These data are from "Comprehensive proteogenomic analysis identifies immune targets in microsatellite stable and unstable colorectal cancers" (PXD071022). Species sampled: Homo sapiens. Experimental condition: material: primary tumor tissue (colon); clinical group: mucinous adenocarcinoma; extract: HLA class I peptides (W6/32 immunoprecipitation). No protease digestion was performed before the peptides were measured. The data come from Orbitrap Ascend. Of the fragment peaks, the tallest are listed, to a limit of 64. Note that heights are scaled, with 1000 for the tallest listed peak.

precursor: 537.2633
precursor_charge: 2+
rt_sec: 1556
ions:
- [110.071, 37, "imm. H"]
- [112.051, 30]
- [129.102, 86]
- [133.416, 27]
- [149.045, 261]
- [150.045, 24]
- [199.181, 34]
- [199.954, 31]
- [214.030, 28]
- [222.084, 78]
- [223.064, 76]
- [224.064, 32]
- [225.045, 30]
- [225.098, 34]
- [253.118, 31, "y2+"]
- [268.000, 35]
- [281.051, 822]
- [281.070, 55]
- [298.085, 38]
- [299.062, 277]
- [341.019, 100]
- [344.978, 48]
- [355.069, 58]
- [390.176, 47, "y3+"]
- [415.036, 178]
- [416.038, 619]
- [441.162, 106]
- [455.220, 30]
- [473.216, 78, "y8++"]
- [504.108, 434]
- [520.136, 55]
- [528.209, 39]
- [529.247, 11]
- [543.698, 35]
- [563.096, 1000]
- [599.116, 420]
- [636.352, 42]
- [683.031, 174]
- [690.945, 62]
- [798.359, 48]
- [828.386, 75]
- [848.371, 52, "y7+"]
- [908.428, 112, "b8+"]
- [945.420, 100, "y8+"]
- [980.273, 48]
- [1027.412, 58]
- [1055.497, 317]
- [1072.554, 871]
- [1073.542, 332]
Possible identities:
1. KPFSSHHSF, 0.90
Mods: none | Formula: C50H68N14O13 | Error: +2.8 ppm | Intensity explained: 6% | Backbone bonds with an ion: 5 of 8 | Source protein: Zinc finger protein 136 (ZNF136, P52737) | Neutral mass: 1072.512 Da | Residues the ladder does not order: F3-H6